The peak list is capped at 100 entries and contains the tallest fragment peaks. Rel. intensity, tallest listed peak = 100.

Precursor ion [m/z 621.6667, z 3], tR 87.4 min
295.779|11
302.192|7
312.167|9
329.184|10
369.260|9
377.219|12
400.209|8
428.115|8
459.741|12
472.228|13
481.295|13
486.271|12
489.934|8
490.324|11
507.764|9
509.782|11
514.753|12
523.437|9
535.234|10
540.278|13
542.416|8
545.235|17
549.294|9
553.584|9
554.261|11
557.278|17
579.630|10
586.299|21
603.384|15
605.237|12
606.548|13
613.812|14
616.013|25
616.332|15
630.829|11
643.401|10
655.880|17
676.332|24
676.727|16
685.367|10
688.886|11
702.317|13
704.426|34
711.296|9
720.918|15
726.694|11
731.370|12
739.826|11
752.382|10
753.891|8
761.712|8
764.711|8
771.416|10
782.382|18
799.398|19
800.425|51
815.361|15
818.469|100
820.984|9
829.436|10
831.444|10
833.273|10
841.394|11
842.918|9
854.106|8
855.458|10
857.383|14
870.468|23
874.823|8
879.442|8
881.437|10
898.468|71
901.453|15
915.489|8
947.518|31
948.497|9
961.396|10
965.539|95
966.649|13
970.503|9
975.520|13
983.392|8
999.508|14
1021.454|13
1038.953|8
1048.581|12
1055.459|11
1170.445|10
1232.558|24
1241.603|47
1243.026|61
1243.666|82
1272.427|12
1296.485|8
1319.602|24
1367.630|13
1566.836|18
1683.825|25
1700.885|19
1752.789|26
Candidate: RK[+27.9949]GTDVNVFNTILTTR
Est. probability: 45%
Could also be: RKGT[+27.9949]DVNVFNTILTTR (confidence 20%); [+27.9949]-RKGTDVNVFNTILTTR (confidence 15%)
Localization is not certain.
Protein match: Annexin A1 (ANXA1, P04083) | Protein positions: 213-228 | Precursor neutral mass: 1861.978 Da
What each peak is, taking the likeliest candidate: y(5)^2 = 302.192, internal NTI = 329.184, y(3) = 377.219, b(7)^2 = 400.209, b(9)-17^2 = 514.753, b(5) = 586.299, y(5) = 603.384, b(11)^2 = 630.829, b(6) = 685.367, y(6) = 704.426, a(7) = 771.416, b(7)-17 = 782.382, b(7) = 799.398, y(7) = 818.469, b(8)-17 = 881.437, b(8) = 898.468, y(8)-18 = 947.518, y(8)-17 = 948.497, y(8) = 965.539

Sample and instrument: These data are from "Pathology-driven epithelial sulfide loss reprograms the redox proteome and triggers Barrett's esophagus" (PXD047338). The sample analysed here came from Homo sapiens. Experimental condition: material: esophageal biopsy. The protease here was trypsin. The experiment used timsTOF Pro 2 as its mass spectrometer.